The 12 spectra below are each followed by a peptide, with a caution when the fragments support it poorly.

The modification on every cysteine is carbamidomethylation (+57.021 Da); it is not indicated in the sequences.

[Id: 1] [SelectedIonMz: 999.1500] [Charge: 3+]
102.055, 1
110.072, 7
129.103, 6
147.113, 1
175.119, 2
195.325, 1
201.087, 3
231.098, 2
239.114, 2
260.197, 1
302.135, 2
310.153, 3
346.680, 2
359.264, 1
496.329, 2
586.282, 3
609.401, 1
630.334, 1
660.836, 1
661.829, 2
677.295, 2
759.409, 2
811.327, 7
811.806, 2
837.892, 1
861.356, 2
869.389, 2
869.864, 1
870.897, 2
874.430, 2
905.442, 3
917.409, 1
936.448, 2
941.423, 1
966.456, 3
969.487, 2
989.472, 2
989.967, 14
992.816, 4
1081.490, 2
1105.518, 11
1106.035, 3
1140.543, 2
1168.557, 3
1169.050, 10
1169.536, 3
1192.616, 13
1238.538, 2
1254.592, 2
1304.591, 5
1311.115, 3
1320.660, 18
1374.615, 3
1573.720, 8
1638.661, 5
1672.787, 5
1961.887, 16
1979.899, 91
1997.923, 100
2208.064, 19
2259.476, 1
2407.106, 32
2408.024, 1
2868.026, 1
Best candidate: AETAGGVAGAPSCPEMAKDPTGAPEHVGTVK with an M+3 precursor
Assignment confidence: 0.60
Other candidates: nothing close
Peak annotations:
2407.106  y24+
2208.064  y21+
1192.616  y12+
1169.050  y23++ isotope
110.072  H immonium
129.103  y1-H2O+
1168.557  y23++
201.087  b2+
586.282  b7+
302.135  b3+
102.055  E immonium
147.113  y1+

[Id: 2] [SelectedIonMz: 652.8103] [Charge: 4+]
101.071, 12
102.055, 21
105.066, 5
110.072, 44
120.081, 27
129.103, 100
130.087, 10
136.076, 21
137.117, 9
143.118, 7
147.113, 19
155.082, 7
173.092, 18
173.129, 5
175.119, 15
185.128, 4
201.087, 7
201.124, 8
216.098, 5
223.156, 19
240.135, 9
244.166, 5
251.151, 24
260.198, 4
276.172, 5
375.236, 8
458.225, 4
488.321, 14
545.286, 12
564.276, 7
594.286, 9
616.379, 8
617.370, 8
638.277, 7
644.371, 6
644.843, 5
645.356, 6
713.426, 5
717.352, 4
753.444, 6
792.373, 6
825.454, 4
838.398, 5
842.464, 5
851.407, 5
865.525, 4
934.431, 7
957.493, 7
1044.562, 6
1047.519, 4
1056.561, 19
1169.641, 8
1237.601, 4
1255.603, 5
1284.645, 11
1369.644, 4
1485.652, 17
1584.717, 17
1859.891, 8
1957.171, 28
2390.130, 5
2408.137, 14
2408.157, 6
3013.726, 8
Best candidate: AEKEYQFKVDDEEN[+0.9840]EHQLSLR
Assignment confidence: 0.60
Other candidates: AEKEYQ[+0.9840]FKVDDEENEHQLSLR (prob. 0.25); AEKEYQFKVDDEENEHQLSLR with an M+1 precursor (prob. 0.05)
Peak annotations, taking the likeliest candidate:
110.072  H immonium
120.081  F immonium
102.055  E immonium
136.076  Y immonium
173.092  a2+
1584.717  y13+
1485.652  y12+
175.119  y1+
2408.137  y19+
488.321  y4+
101.071  Q immonium
616.379  y5+
1859.891  y15+
375.236  y3+
201.087  b2+
753.444  y6+
1255.603  y10+
2390.130  y19-H2O+
458.225  b4+

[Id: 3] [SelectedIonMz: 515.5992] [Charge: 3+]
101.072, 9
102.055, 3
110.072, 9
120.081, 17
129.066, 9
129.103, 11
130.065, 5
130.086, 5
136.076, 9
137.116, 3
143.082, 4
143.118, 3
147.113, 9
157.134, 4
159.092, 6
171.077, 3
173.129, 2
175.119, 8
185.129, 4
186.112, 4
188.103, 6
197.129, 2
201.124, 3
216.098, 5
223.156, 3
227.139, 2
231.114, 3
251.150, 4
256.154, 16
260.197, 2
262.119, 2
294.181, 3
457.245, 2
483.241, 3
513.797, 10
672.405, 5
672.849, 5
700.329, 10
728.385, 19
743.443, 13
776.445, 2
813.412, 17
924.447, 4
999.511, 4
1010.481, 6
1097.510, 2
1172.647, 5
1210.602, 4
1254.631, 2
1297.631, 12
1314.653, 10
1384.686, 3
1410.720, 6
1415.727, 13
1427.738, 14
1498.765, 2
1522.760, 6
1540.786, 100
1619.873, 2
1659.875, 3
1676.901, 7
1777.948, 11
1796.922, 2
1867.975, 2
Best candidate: GAAGDWGEKANNILK with an M+1 precursor
Assignment confidence: 0.80
Other candidates: nothing close
Peak annotations:
1415.727  y13+
129.103  y1-H2O+
101.072  a2+
129.066  b2+
147.113  y1+
159.092  W immonium
672.849  y12++
672.405  y6+
1172.647  y10+
130.086  y1-NH3+
102.055  E immonium
260.197  y2+

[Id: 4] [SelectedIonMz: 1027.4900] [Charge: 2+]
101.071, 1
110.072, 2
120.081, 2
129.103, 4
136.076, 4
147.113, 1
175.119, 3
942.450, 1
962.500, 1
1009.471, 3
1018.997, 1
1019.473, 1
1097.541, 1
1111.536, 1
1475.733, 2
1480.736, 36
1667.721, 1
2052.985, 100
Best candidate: AKEEDPGLRDFEACFIR with an M+1 precursor
Assignment confidence: 0.60
Other candidates: nothing close
Peak annotations:
2052.985  parent+
1480.736  y12+
175.119  y1+
120.081  F immonium
942.450  y7+
1111.536  b10+

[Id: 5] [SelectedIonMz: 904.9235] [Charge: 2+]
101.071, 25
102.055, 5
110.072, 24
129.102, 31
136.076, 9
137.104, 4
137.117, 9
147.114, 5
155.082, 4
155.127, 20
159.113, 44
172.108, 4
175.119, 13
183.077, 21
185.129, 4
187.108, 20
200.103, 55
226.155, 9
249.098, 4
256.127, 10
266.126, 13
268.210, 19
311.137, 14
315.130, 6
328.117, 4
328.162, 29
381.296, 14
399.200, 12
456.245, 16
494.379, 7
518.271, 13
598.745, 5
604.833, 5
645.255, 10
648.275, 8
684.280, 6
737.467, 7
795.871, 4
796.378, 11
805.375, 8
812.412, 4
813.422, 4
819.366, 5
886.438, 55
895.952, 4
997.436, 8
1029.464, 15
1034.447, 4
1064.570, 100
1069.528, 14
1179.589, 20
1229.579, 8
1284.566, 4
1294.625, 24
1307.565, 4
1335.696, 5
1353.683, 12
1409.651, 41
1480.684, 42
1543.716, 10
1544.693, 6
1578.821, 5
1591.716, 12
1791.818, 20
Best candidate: HQNSICPQNPFEATR[+10.0083]
Assignment confidence: 0.50
Other candidates: nothing close
Peak annotations:
101.071  Q immonium
110.072  H immonium
1069.528  y9+
266.126  b2+
1543.716  y13+
1229.579  y10+
819.366  b7-H2O+
102.055  E immonium
249.098  b2-NH3+
185.129  y1+

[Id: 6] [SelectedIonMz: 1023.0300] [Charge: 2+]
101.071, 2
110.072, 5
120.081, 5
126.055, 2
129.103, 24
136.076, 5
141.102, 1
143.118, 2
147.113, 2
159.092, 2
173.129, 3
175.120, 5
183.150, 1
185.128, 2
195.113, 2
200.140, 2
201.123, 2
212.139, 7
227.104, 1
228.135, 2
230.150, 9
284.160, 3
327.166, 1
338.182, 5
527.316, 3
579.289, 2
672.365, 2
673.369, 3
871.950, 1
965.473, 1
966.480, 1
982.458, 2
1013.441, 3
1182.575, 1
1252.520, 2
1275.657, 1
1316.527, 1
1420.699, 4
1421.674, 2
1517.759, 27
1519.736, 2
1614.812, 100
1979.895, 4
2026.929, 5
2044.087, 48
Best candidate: LSTKPPPNMICLLGPSYR with an M+1 precursor
Assignment confidence: 0.90
Other candidates: nothing close
Modified residues: only the fixed ones
Residues the ladder does not order: L1-S2, P7-I10, C11-L13, G14-S16
Peak annotations:
1614.812  y14+
1517.759  y13+
230.150  internal TK
212.139  internal TK-H2O
175.120  y1+
136.076  Y immonium
338.182  y2+
1420.699  y12+
284.160  b3-H2O+
173.129  a2+
527.316  b5+
201.123  b2+
579.289  y5+
195.113  internal PP
871.950  y15++
966.480  y8+ isotope
965.473  y8+

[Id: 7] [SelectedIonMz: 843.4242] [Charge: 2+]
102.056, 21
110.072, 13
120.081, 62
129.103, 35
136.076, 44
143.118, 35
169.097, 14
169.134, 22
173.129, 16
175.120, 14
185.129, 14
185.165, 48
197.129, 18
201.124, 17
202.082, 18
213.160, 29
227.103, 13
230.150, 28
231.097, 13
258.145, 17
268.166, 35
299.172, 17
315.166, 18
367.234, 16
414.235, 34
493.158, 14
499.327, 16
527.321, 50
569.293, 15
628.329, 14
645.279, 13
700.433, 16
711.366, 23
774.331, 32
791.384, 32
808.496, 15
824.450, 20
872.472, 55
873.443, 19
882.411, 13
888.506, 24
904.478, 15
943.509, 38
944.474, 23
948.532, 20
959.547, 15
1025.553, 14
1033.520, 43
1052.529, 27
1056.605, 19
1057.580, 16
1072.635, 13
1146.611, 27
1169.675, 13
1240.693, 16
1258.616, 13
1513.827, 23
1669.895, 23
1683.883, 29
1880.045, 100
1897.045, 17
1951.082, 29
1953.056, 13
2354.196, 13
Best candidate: FSASFLEIYNESLR[+10.0083]
Assignment confidence: 0.85
Other candidates: nothing close
Modified residues: a heavy SILAC label on R14
Residues the ladder does not order: F1-F5, N10-L13
Peak annotations:
120.081  F immonium
136.076  Y immonium
1033.520  y8+
791.384  y6+
1146.611  y9+
102.056  E immonium
367.234  y3-H2O+
904.478  y7+
628.329  y5+
185.129  y1+

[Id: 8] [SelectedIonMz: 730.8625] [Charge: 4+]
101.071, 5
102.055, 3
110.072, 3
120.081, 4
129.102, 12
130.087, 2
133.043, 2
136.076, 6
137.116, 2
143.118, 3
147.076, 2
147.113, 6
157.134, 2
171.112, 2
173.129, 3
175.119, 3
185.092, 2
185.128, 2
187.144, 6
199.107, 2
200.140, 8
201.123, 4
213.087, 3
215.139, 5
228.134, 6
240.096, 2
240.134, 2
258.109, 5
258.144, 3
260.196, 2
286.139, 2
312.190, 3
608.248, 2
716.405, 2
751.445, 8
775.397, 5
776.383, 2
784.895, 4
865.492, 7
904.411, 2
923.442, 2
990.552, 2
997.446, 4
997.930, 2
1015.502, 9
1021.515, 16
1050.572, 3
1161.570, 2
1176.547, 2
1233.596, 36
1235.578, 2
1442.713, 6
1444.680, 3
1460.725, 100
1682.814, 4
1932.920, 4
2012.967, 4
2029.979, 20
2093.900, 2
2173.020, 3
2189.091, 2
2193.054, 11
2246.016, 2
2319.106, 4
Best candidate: SSTITLASEPSYNPEDHTSVNKATEIK with an M+1 precursor
Assignment confidence: 0.90
Other candidates: nothing close
Modified residues: none
Residues the ladder does not order: S1-A7, S8-E9, P14-E25
Peak annotations:
2029.979  y18+
129.102  y1-H2O+
1015.502  y18++
136.076  Y immonium
147.113  y1+
258.109  b3-H2O+
2012.967  y18-NH3+
784.895  y14++
1932.920  y17+
1682.814  y15+
102.055  E immonium
110.072  H immonium
2246.016  y20+
130.087  y1-NH3+
923.442  y16++
776.383  y14-NH3++
147.076  a2+
260.196  y2+

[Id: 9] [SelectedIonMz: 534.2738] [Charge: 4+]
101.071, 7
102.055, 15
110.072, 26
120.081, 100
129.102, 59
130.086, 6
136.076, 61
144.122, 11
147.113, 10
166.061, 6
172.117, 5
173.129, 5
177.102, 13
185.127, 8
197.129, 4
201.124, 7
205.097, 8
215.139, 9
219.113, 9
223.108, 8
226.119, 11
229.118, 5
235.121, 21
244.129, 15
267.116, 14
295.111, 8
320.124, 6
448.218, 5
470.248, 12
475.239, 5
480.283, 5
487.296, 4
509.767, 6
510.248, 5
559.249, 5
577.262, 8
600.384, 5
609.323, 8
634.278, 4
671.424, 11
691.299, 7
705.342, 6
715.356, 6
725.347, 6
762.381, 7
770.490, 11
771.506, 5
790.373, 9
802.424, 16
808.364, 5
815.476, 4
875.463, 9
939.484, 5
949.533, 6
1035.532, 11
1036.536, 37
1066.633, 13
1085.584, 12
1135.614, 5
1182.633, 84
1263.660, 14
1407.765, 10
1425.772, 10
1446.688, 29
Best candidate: LR[+10.0083]AEEDFGAVPHSFVFHR[+10.0083]
Assignment confidence: 0.90
Other candidates: nothing close
Modified residues: a heavy SILAC label on R2 and a heavy SILAC label on R18
Residues the ladder does not order: L1-E4, D6-F7, G8-A9, S13-H17
Peak annotations:
120.081  F immonium
1036.536  y8+
110.072  H immonium
802.424  y6+
102.055  E immonium
1263.660  y11+
470.248  y7++
609.323  b5+
185.127  y1+
715.356  internal PHSFVF
320.124  internal DFG
509.767  y8-H2O++
939.484  y7+
480.283  b4+
1135.614  y9+

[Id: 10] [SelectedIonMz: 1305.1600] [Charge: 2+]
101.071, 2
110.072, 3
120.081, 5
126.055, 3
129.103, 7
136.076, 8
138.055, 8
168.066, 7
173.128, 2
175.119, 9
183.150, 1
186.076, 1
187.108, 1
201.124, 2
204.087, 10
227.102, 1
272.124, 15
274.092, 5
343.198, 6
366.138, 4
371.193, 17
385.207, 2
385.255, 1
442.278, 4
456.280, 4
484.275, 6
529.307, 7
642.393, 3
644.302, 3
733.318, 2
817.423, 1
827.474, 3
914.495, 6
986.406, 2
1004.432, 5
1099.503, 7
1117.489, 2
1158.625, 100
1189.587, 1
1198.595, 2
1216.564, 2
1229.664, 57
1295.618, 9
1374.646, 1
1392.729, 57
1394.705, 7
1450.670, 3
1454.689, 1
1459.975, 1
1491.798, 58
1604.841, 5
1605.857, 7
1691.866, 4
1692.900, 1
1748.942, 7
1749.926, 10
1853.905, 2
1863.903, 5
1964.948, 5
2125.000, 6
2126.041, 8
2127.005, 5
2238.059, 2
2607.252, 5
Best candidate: GVDVICTDGSIVYAPFSGQLSGPIR with an M+1 precursor
Assignment confidence: 0.99
Other candidates: nothing close
Modified residues: only the fixed ones
Residues the ladder does not order: G1-D3, T7-D8, G9-S10, P15-F16, G18-Q19, P23-I24
Peak annotations:
1158.625  y11+
1491.798  y14+
1392.729  y13+
1229.664  y12+
371.193  b4+
272.124  b3+
175.119  y1+
136.076  Y immonium
529.307  y5+
129.103  a2+
1099.503  b11-H2O+
1748.942  y17+
343.198  a4+
914.495  y9+
484.275  b5+
2125.000  y20+
1004.432  b10+
120.081  F immonium
442.278  y4+
456.280  a5+
642.393  y6+
644.302  b6+
1450.670  b14+
827.474  y8+
201.124  internal SI
173.128  internal SI-CO
986.406  b10-H2O+
101.071  Q immonium
1198.595  b12-H2O+
385.255  y3+

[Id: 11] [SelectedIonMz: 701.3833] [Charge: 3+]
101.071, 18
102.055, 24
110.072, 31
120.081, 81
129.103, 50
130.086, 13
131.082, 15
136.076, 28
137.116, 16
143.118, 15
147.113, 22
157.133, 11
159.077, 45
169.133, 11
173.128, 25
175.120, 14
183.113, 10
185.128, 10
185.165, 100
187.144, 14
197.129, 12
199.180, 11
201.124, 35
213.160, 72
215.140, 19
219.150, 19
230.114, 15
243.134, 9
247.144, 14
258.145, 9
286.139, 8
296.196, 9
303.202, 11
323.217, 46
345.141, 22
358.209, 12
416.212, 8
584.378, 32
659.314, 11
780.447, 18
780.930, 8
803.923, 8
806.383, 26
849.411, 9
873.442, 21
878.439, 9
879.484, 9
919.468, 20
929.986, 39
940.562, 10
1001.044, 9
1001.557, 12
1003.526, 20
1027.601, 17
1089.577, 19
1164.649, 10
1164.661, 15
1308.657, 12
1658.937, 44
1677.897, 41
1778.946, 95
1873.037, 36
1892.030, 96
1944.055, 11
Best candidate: TGADVVMEEVK[+8.0142]EVATVLPAK[+8.0142]
Assignment confidence: 0.70
Other candidates: nothing close
Peak annotations:
323.217  y3+
159.077  b2+
1658.937  y15+
929.986  b18-H2O++
1873.037  y17+
102.055  E immonium
345.141  b4+
137.116  y1-H2O+
131.082  a2+
230.114  b3+
1944.055  y18+
1001.044  y19++

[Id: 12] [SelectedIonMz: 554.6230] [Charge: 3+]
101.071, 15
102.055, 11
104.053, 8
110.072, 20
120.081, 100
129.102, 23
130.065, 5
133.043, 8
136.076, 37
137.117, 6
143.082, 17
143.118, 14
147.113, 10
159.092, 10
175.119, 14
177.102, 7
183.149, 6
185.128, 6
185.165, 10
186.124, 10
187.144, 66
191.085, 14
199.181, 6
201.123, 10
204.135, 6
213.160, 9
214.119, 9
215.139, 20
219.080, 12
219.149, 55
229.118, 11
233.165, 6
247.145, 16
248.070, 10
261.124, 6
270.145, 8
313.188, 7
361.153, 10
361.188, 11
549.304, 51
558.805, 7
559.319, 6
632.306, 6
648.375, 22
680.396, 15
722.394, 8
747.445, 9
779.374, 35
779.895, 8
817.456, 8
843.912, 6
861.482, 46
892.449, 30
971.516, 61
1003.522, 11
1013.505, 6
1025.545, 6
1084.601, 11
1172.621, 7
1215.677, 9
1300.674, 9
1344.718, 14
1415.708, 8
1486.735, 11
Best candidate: SMVEVLADHPGELVR[+10.0083]
Assignment confidence: 0.90
Other candidates: nothing close
Modified residues: a heavy SILAC label on R15
Residues the ladder does not order: S1-M2, A7-D8, P10-V14
Peak annotations:
110.072  H immonium
680.396  y6+
191.085  a2+
1344.718  y12+
219.080  b2+
102.055  E immonium
1003.522  y9+
1215.677  y11+
817.456  y7+
104.053  M immonium
722.394  y13++
558.805  y10++
185.128  y1+

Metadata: The sample originates from Gallus gallus. The study compares the protein composition of mitotic chromosome scaffolds from chicken cells with the condensin subunit SMC2 switched on or off. It uses SILAC labelling so that both conditions are mixed and quantified within the same runs. Proteins were subjected to digestion with trypsin. Measured on LTQ Orbitrap Velos.